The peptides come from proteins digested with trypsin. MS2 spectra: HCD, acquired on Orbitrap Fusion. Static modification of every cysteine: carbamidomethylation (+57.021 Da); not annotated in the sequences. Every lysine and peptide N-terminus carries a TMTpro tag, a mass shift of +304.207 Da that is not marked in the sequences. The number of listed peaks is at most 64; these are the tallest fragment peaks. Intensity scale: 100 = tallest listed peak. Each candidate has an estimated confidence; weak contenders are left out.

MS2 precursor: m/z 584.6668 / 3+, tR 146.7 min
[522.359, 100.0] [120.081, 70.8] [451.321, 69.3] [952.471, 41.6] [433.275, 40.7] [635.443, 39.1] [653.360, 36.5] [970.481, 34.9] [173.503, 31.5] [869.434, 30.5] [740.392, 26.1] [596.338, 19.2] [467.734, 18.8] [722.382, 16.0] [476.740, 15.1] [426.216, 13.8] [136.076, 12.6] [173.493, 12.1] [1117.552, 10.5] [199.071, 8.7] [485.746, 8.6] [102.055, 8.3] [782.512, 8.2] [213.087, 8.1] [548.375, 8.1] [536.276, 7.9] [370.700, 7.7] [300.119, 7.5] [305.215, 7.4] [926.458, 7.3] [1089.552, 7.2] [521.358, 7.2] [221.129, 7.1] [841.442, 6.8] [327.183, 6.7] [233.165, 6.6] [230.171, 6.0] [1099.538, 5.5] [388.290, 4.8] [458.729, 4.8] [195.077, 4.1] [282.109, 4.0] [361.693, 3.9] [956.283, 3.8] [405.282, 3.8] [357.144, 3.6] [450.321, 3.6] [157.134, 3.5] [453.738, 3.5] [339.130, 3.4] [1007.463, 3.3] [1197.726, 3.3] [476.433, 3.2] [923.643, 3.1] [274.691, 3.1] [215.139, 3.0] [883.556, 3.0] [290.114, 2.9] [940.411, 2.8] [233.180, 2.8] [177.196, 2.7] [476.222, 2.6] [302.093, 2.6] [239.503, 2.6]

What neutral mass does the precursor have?
Mass (neutral) 1750.979 Da, computed as (m/z − 1.00728) × 3.

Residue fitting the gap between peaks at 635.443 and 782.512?
The step is 147.069; phenylalanine (F) has residue mass 147.068 and matches it.

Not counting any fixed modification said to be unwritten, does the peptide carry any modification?
None to report.

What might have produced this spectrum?
- QYGSETFLAK, probability 99%

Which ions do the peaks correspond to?
y1 +K at 451.321, y2 +A at 522.359, y3 +L at 635.443, y4 +F at 782.512, y5 +T at 883.556, b1 +Q at 433.275, b2 +Y at 596.338, b3 +G at 653.360, b4 +S at 740.392, b5 +E at 869.434, b6 +T at 970.481, b7 +F at 1117.552, b4-H2O at 722.382, b6-H2O at 952.471, b7-H2O at 1099.538, a1 at 405.282, a5 at 841.442, a7 at 1089.552, E immonium at 102.055, F immonium at 120.081, Y immonium at 136.076, tag ion at 305.215

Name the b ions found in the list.
b1, b2, b3, b4, b5, b6 and b7.